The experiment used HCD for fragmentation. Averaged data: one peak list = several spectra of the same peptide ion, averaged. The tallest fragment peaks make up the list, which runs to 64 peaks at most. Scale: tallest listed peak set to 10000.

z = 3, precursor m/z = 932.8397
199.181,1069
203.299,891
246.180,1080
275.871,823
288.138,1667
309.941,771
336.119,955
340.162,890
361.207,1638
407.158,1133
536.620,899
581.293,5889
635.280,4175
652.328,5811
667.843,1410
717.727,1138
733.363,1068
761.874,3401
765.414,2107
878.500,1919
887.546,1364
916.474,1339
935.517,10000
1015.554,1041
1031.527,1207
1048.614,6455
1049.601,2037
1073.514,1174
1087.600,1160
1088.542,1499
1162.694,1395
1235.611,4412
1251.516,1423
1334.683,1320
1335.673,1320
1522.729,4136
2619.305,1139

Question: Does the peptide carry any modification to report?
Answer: No reportable modification.

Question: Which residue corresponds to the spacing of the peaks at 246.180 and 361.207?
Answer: Observed 115.027, residue mass 115.027, matched to aspartate (D).

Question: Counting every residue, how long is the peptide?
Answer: The peptide is 27 residues long.

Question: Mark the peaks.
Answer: y2 +VK = 246.18, y3 +D = 361.21, y5 +GY = 581.29, y6 +A = 652.33, y7 +L = 765.41, y8 +I = 878.50, y9 +G = 935.52, y10 +I = 1048.61, b6 = 635.28, b10 = 1031.53, b11 +G = 1088.54, b12 +F = 1235.61, b13 +V = 1334.68, b15 +MG = 1522.73, VMG internal = 288.14, GYD internal = 336.12, AGYD internal = 407.16, y10 isotope = 1049.60, b13 isotope = 1335.67

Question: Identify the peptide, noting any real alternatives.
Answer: FGPFGEPVTVGFVMGLIIGILAGYDVK (confidence 99%)

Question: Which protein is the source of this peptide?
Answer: PTS system galactitol-specific EIIC component (gatC, P69831), residues 218 to 244.